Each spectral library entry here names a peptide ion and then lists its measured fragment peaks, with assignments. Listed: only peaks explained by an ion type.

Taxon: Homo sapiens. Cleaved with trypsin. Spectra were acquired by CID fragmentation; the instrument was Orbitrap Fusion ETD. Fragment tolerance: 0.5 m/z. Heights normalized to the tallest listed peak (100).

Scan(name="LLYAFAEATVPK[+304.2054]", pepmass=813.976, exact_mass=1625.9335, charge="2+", msms={451.25: (2, "y1"), 548.41: (100, "y2"), 549.39: (16, "y2 isotope"), 647.48: (10, "y3"), 648.39: (3, "y3 isotope"), 679.43: (3, "b6"), 680.42: (1, "b6 isotope"), 748.49: (9, "y4"), 749.52: (2, "y4 isotope"), 804.92: (9, "precursor-H2O^2+"), 819.55: (3, "y5"), 879.46: (8, "b8"), 880.42: (3, "b8 isotope"), 948.54: (4, "y6"), 962.50: (4, "b9-H2O"), 963.54: (2, "b9-H2O isotope"), 980.54: (5, "b9"), 981.56: (3, "b9 isotope"), 1061.55: (56, "b10-H2O"), 1062.55: (30, "b10-H2O isotope"), 1079.54: (16, "b10"), 1080.58: (10, "b10 isotope")})
ID confidence: 99%

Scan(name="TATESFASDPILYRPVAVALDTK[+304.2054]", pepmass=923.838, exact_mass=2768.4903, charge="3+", msms={552.47: (29, "y2"), 667.48: (29, "y3"), 768.97: (28, "y11^2+"), 780.51: (28, "y4"), 825.54: (41, "b15^2+ or y12^2+"), 851.59: (40, "y5"), 910.45: (56, "b9 or b17^2+"), 930.56: (80, "y14^2+"), 988.11: (52, "y15^2+"), 1031.64: (96, "y16^2+"), 1067.13: (100, "y17^2+"), 1140.65: (62, "y18^2+"), 1184.14: (45, "y19^2+")})
ID confidence: 99%

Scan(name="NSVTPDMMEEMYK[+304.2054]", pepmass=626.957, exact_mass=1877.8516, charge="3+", msms={301.15: (18, "b3"), 385.18: (17, "b4-NH3"), 402.21: (27, "b4"), 451.30: (89, "y1"), 452.34: (26, "y1 isotope"), 567.74: (33, "b10^2+ or y6^2+"), 614.45: (100, "y2"), 621.05: (19, "precursor-H2O^3+"), 714.76: (28, "b12^2+"), 739.36: (36, "y9^2+"), 745.39: (18, "y3 or b7"), 789.85: (51, "y10^2+"), 839.34: (41, "y11^2+"), 1134.50: (25, "b10 or y6"), 1265.44: (14, "b11 or y7")})
ID confidence: 99%